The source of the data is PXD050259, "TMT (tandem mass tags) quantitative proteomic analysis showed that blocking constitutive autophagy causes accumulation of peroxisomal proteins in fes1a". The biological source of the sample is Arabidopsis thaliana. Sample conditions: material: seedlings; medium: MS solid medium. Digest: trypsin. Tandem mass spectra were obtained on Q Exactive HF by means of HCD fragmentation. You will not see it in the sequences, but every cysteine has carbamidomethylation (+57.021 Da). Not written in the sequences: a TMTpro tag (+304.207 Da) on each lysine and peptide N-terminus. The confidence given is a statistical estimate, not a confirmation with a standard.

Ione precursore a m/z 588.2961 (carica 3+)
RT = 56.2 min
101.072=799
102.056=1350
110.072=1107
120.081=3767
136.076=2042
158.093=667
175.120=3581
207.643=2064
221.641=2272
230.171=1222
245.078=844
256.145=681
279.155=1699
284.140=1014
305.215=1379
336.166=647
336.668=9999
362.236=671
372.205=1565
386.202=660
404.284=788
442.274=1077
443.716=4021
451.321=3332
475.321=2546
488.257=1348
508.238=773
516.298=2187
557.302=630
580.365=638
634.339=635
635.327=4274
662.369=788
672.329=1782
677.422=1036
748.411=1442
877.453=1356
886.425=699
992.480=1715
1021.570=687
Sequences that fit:
- HDDVDEIFNQAR: high, 99%
Modified residues: only the fixed ones
Calculated monoisotopic mass: 1761.8607 Da
Matched intensity: 68%
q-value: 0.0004
Precursor neutral mass: 1761.866 Da
Ion assignments: 101.07 (immonium Q); 102.06 (immonium E); 110.07 (immonium H); 120.08 (immonium F); 158.09 (y1-17); 175.12 (y1); 221.64 (b1^2+); 245.08 (DE internal); 279.16 (b2^2+); 305.22 (intact tag); 336.67 (b3^2+); 386.20 (b4^2+); 442.27 (b1); 443.72 (b5^2+); 488.26 (y4); 508.24 (b6^2+); 557.30 (b2); 635.33 (y5); 672.33 (b3); 748.41 (y6); 877.45 (y7); 886.43 (b5); 992.48 (y8)